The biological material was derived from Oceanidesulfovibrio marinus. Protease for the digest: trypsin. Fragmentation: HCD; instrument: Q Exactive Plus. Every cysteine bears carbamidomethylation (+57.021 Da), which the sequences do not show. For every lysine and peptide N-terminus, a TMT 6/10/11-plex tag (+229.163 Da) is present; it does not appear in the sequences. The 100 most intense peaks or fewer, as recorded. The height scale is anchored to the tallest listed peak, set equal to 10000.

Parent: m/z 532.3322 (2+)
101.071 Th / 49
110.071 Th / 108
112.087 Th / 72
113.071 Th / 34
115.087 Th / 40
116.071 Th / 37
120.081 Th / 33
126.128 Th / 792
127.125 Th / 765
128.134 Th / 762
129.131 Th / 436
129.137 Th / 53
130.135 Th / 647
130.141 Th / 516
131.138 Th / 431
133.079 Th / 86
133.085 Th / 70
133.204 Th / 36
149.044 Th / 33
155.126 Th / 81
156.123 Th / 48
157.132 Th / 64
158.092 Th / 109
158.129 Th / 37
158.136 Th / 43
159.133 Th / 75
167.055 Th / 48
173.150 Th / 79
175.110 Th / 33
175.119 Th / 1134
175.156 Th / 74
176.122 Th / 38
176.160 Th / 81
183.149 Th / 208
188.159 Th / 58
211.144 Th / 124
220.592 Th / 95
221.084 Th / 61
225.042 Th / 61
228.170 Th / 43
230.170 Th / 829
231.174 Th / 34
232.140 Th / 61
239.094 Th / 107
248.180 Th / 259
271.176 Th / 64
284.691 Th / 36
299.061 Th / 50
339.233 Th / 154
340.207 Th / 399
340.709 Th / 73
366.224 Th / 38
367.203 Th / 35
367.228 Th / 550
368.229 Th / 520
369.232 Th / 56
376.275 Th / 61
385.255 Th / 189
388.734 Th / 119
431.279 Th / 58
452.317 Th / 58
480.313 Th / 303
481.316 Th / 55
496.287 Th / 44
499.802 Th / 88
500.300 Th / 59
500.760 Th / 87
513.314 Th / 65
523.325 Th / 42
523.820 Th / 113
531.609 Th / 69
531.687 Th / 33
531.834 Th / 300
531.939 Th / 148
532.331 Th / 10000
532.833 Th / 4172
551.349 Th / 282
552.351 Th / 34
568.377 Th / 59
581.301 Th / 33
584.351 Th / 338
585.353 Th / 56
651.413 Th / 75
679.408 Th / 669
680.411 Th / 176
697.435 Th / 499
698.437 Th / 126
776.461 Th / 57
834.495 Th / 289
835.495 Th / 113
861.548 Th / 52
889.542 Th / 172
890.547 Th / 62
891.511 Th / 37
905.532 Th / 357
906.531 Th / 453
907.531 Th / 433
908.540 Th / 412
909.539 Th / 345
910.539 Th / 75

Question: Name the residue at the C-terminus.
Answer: It is arginine (R).

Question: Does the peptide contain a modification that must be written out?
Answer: Nope.

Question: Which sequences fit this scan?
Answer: HIAQPIR
ID confidence: 0.99
Other possibilities: none found

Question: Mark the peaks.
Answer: 175.119 (y1) | 385.255 (y3) | 513.314 (y4) | 584.351 (y5) | 697.435 (y6) | 367.228 (b1) | 480.313 (b2) | 551.349 (b3) | 679.408 (b4) | 340.207 (b4²⁺) | 776.461 (b5) | 388.734 (b5²⁺) | 889.542 (b6) | 158.092 (y1-NH3) | 271.176 (y2-NH3) | 496.287 (y4-NH3) | 339.233 (a1) | 452.317 (a2) | 651.413 (a4) | 861.548 (a6) | 523.325 (precursor-H2O²⁺) | 523.820 (precursor-NH3²⁺) | 532.331 (precursor²⁺) | 183.149 (int PI-CO) | 211.144 (int PI) | 101.071 (immonium Q) | 110.071 (immonium H) | 112.087 (immonium R-NH3) | 230.170 (intact tag) | 126.128 (reporter ion) | 127.125 (reporter ion) | 128.134 (reporter ion) | 129.131 (reporter ion) | 129.137 (reporter ion) | 130.135 (reporter ion) | 130.141 (reporter ion) | 131.138 (reporter ion) | 176.122 (y1+i) | 231.174 (intact tag+i) | 340.709 (b4²⁺+i) | 481.316 (b2+i) | 532.833 (precursor²⁺+i) | 552.351 (b3+i) | 585.353 (y5+i) | 680.411 (b4+i) | 698.437 (y6+i) | 890.547 (b6+i)

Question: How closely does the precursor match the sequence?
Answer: The error is -0.2 ppm relative to the theoretical m/z of 532.3323.

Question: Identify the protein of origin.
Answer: Glutamate--tRNA ligase (gltX, A0ABX6NET2), residues 428 to 434.

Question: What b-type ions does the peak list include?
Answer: b1, b2, b3, b4, b5 and b6.

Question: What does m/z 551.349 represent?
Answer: m/z 551.349 represents b3, namely the first 3 residues (HIA), charge 1+.